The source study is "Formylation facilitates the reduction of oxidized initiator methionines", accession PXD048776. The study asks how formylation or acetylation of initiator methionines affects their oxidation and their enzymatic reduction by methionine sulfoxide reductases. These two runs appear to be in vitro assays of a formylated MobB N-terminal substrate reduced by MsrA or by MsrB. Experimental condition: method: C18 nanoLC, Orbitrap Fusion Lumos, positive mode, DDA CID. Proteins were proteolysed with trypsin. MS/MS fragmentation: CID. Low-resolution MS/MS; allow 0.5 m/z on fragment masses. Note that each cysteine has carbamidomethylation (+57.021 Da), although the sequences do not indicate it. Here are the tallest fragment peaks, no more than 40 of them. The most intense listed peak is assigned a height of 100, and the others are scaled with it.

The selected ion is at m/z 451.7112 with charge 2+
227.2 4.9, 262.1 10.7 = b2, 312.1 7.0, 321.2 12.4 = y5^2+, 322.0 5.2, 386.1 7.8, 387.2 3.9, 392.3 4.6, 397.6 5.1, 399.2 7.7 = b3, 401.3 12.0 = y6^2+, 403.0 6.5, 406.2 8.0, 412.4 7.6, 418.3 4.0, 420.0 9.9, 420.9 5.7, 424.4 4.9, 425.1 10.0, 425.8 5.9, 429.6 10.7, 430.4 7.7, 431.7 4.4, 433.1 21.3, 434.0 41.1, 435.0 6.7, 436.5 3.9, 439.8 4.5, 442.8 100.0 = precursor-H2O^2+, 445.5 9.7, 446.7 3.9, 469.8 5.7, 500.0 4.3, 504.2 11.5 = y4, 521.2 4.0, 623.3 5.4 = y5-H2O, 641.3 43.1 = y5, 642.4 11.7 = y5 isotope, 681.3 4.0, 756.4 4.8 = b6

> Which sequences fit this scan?
TCHTQQK
Reliability: 99%
Alternative assignments: none

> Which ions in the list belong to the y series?
y4, y5 and y6.

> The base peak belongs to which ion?
m/z 442.8 represents precursor-H2O^2+, namely the whole peptide after loss of water.

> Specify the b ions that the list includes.
b2, b3 and b6.

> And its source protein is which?
Alpha-galactosidase (melA, P06720), residues 67 to 73.